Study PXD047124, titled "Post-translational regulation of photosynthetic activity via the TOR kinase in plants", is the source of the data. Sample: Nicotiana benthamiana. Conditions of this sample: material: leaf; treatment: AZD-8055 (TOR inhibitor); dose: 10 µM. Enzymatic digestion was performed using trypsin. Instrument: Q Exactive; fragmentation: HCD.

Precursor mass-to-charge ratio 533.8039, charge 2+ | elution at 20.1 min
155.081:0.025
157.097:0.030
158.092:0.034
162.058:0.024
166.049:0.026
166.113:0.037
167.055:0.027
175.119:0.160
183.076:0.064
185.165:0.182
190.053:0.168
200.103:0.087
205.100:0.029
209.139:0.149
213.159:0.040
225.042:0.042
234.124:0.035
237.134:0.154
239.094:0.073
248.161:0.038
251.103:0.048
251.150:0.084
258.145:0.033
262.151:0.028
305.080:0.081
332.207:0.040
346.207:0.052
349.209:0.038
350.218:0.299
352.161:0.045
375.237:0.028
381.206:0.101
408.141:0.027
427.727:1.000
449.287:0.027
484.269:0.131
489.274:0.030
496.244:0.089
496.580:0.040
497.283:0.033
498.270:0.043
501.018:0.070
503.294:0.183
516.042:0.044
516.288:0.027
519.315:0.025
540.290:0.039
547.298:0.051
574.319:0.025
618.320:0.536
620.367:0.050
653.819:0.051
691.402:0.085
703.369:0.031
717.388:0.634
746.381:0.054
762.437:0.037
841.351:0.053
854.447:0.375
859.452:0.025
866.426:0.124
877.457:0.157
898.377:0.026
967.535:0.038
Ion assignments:
ion	m/z
y1	175.119
y2	262.151
y3	375.237
y4	503.294
y5	618.320
y6	717.388
y7	854.447
y7(2+)	427.727
y8	967.535
y8(2+)	484.269
b2	213.159
b3	350.218
b4	449.287
y1-17	158.092
b3-18	332.207
a2	185.165
internal-HV-28	209.139
internal-HV	237.134
internal-LH	251.150
internal-HVD	352.161
Peptide call: VLHVDQLSR (confidence 0.99)
Elemental formula: C46H79N15O14; Calculated monoisotopic mass: 1065.5931 Da; Cleavages seen: 8 of 8; Neutral mass: 1065.593 Da; Order not fixed by the main ion series: none